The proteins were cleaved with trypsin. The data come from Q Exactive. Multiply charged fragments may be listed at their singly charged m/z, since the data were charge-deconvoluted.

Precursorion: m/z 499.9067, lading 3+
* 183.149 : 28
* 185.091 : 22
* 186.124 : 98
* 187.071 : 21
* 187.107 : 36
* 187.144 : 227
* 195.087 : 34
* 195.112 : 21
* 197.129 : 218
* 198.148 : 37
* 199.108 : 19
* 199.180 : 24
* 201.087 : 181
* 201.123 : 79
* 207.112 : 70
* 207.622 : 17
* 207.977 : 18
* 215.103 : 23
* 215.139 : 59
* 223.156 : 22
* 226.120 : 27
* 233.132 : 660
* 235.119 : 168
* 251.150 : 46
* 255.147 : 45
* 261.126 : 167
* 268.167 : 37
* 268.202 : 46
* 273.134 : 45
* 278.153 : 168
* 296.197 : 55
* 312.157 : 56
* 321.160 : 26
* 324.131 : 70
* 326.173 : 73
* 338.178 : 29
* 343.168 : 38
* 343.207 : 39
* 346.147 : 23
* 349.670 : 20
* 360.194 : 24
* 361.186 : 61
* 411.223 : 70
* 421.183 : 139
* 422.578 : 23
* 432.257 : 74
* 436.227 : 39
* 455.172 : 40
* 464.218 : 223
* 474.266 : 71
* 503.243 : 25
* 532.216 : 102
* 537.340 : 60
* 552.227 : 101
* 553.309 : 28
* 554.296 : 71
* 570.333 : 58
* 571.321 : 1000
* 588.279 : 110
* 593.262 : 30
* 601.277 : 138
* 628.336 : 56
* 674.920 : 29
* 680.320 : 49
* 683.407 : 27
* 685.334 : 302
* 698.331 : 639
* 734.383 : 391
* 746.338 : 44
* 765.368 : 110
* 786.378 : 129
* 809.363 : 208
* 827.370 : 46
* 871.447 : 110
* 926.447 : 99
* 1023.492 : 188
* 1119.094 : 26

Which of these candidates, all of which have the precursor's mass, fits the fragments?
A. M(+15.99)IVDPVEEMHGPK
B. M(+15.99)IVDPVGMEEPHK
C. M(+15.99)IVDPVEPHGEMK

M(+15.99)IVDPVEPHGEMK, choice C.

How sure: near certain
Peak identities: 278.153: y_2 | 464.218: y_4 | 601.277: y_5 | 698.331: y_6 | 349.670: y_6++ | 827.370: y_7 | 926.447: y_8 | 1023.492: y_9 | 261.126: b_2 | 360.194: b_3 | 680.320: y_6-H2O | 809.363: y_7-H2O | 503.243: y_9-H2O++ | 197.129: b_2-CH4SO | 296.197: b_3-CH4SO | 411.223: b_4-CH4SO | 233.132: a_2 | 312.157: int VDP | 324.131: int HGE | 326.173: int PVE | 421.183: int EPHG | 455.172: int HGEM | 552.227: int PHGEM